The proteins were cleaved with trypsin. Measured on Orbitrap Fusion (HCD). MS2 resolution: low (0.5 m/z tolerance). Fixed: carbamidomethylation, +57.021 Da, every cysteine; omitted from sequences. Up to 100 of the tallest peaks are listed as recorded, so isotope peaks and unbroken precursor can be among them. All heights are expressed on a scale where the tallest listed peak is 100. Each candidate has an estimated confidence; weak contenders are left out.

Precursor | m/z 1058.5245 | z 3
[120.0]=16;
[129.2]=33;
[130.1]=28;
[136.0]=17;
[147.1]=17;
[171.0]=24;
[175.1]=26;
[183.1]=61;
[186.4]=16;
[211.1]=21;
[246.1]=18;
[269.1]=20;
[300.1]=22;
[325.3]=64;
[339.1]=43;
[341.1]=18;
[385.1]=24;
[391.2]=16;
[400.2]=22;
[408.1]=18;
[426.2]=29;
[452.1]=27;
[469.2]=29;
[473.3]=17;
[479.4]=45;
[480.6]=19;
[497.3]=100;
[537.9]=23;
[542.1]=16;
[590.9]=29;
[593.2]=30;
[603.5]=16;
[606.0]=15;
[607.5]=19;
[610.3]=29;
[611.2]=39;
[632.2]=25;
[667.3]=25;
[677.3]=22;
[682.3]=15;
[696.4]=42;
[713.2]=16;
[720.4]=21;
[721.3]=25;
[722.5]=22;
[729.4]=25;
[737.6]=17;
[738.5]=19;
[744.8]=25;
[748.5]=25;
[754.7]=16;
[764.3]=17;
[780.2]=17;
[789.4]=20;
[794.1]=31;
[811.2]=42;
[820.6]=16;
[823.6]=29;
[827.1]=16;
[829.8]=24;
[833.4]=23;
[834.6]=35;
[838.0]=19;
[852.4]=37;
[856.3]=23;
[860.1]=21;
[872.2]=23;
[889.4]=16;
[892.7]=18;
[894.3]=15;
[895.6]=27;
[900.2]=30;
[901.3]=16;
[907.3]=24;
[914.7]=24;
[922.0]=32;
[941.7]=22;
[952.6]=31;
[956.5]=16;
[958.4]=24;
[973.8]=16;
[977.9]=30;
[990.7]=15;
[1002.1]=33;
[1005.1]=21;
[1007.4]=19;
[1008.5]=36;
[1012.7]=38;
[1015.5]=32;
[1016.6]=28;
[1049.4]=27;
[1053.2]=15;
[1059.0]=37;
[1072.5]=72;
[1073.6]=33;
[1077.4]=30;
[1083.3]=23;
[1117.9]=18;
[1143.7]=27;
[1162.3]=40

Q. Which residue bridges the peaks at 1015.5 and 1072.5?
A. That is a gap of 57.0, so it matches glycine (G) (residue mass 57.0).

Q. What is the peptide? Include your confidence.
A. LGAPINTAIPENYKNSFSLAGGFDYAATDR
Posterior probability: 0.99

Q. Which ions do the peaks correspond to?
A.
immonium F 120.0
immonium Y 136.0
b2 171.0
y1 175.1
b4 339.1
y3 391.2
b5 452.1
b7 667.3
y6 696.4
b8-NH3 721.3
b8 738.5
y15^2+ 789.4
y7 811.2
b9-H2O or b16-H2O^2+ 833.4
y8 958.4
y28^3+ 1002.1
y9 1015.5
y10 1072.5
y10 13C 1073.6
b11 1077.4
y11 1143.7
y21^2+ 1162.3